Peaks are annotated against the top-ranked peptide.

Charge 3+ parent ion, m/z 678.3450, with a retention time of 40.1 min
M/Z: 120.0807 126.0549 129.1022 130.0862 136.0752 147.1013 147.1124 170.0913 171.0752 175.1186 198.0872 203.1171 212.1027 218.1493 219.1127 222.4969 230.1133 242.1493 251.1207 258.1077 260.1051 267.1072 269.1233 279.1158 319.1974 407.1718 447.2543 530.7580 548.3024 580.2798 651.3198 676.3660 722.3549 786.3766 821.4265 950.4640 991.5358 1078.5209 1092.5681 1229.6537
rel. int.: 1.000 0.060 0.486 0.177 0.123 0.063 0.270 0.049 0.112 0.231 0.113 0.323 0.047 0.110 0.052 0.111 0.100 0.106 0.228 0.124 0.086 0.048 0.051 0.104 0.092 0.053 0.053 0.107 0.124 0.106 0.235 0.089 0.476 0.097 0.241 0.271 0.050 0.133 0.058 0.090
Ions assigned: y1 at 147.1124, y2 at 218.1493, y3 at 319.1974, y4 at 447.2543, y5 at 548.3024, y6 at 676.3660, y9 at 991.5358, y11 at 1229.6537, y1-H2O at 129.1022, y1-NH3 at 130.0862, b2-H2O at 198.0872, b3-H2O at 269.1233, b7-H2O at 786.3766, Imm-F at 120.0807
Sequence: QSAFLQEHTTTLQTQTAK
Posterior probability: 99%
Modifications: none; Chemical formula: C87H141N25O31; Precursor mass error: -4.6 ppm; Intensity explained: 43%; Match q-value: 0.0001; Residues the ladder does not order: Q1-E7, H8-T9, T10-L12
Probably co-isolated: FMQEVAAQNYR [z=2] - y1 at 175.1186, b2 at 279.1158, b3 at 407.1718, y4 at 580.2798, y5 at 651.3198, y6 at 722.3549, y7 at 821.4265, y8 at 950.4640, y9 at 1078.5209

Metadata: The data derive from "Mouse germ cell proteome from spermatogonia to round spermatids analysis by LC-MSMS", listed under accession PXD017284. Derived from Mus musculus. Sample conditions: material: male germ cells; fraction: fraction 3. Cleaved with trypsin. Acquisition details: instrument Q Exactive HF, fragmentation HCD.